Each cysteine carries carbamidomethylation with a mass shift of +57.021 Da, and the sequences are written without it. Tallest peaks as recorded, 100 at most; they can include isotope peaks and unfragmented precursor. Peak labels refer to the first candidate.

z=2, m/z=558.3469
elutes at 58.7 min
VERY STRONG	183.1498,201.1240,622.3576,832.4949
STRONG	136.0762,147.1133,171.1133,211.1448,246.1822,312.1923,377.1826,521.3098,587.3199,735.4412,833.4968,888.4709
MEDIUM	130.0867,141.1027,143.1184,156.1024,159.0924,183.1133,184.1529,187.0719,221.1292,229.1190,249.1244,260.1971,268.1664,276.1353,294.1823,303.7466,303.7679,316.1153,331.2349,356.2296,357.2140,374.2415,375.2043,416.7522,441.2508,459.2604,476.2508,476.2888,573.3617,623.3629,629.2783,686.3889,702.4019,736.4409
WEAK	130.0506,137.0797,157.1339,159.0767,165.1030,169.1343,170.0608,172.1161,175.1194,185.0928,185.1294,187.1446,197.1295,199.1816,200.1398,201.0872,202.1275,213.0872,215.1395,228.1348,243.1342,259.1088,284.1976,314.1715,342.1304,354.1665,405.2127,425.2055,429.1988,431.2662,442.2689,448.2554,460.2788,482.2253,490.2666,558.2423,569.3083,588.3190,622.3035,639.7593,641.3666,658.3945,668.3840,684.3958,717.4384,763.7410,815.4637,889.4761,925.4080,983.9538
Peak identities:
130.09: y_1-NH3
143.12: a_2
147.11: y_1
171.11: b_2
172.12: b_2 isotope
246.18: y_2
268.17: int(GIP)
284.20: b_3
294.18: int(PIT-H2O)
312.19: int(PIT)
356.23: y_3-H2O
357.21: y_3-NH3
374.24: y_3
375.20: int(FQV)
377.18: int(TFQ)
416.75: y_7^2
459.26: int(PITF)
476.25: int(TFQV)
490.27: int(ITFQ)
521.31: y_4
587.32: int(PITFQ)
588.32: int(PITFQ) isotope
622.36: y_5
623.36: y_5 isotope
686.39: int(PITFQV)
717.44: y_6-H2O
735.44: y_6
736.44: y_6 isotope
815.46: y_7-NH3
832.49: y_7
833.50: y_7 isotope
Rank 1: IGIPITFQVK - secure
Mass error: +3.8 ppm; Cleavages seen: 8 of 9; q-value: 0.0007; Observed mass: 1114.679 Da; Stretches of unproven order: I1-G2

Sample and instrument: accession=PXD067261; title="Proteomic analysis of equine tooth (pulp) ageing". Species: Equus caballus. Conditions of this sample: material: dental pulp of cheek tooth; extract: guanidine hydrochloride extract. Protease: trypsin. What were the spectra measured on? Q Exactive HF.